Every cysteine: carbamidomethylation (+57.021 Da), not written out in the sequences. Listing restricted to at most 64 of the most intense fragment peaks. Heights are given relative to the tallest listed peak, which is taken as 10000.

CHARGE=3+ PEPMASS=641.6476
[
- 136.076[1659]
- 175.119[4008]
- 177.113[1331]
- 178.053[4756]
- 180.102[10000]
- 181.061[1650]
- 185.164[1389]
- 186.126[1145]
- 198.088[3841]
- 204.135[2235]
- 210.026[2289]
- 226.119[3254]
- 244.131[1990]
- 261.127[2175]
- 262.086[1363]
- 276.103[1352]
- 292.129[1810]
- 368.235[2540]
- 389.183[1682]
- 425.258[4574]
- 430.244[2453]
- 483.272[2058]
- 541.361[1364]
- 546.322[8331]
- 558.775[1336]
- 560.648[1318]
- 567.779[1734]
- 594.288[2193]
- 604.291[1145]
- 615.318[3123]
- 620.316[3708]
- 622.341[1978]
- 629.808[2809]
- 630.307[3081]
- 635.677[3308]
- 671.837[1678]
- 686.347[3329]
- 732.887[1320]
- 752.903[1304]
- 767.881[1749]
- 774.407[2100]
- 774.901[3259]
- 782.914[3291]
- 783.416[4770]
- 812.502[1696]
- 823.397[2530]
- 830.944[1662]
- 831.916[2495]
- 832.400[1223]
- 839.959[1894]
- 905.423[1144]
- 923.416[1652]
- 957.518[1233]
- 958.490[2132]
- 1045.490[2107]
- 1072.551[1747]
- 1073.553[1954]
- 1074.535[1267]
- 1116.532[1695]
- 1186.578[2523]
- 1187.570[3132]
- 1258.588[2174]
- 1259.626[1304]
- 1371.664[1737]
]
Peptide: IM(+15.99)QYIAAASNSHSESIGK
How sure: very high, 99%
Elemental formula: C81H131N23O29S; Theoretical neutral mass: 1921.9204 Da; Error: +0.3 ppm; Intensity explained: 27%; Bonds covered: 10 of 17; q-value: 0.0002; Protein: Myosin-3 (MYO3, P36006); Species: Saccharomyces cerevisiae; Order taken from the database: S9-H12, S13-I16, G17-K18
Annotation: 136.076 imm Y; 186.126 y2-H2O; 204.135 y2; 261.127 b2; 389.183 b3; 558.775 y11²⁺; 594.288 y12²⁺; 620.316 y6; 629.808 y13²⁺; 630.307 y13²⁺ 13C; 686.347 y14²⁺; 767.881 y15²⁺; 823.397 y16-NH3²⁺; 831.916 y16²⁺; 905.423 y17²⁺; 1045.490 y10; 1116.532 y11; 1187.570 y12; 1258.588 y13

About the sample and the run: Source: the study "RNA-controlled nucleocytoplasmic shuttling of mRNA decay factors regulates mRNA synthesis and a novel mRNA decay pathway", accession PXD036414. Species sampled: Saccharomyces cerevisiae. Conditions of this sample: treatment: anti-FLAG pull-down (bait Xrn1-FLAG); extract: SDS-PAGE in-gel tryptic digest. enzyme=trypsin. Acquisition: HCD on Q Exactive.